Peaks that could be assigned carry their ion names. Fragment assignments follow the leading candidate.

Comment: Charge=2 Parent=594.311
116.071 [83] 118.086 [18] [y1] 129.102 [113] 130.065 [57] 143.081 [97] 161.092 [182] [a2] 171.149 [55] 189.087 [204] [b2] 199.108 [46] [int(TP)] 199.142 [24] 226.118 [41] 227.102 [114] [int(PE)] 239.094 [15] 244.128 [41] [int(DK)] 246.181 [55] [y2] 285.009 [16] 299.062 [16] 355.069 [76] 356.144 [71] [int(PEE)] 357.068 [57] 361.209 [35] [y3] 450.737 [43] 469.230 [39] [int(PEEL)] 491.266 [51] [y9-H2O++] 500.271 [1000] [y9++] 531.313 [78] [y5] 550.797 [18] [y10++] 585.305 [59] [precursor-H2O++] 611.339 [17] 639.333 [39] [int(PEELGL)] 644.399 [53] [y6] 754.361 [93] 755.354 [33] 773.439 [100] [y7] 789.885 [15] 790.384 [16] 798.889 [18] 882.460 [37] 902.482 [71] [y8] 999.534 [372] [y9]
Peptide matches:
1. STPEELGLDKV: 0.99
PTMs: none
Calculated monoisotopic mass: 1186.6081 Da
Matched intensity: 74%
Protein match: Cytochrome c oxidase subunit 5A, mitochondrial (COX5A, P20674)
Location: 140-150
Specificity: one end was not made by the enzyme
Residues the ladder does not order: G7-L8

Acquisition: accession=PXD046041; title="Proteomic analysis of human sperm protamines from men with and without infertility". The sample material stems from Homo sapiens. Conditions of this sample: material: sperm; extract: acid-extracted protamines, gel bands of protamine 1 and 2. Digest: trypsin. The measurements were made on Orbitrap Fusion Lumos.